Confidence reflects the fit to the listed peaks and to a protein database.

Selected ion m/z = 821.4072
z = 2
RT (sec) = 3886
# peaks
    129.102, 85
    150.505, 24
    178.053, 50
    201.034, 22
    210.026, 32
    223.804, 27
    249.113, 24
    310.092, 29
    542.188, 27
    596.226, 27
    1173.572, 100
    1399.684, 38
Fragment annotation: 1173.57 -> y10, 1399.68 -> y12
Interpretation: KNPEPPTPYMPSQR, 60%

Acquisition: The study's record names Leishmania tarentolae and Trypanosoma cruzi cruzi. The proteins underwent trypsin digestion. Note that the instrument was Q Exactive.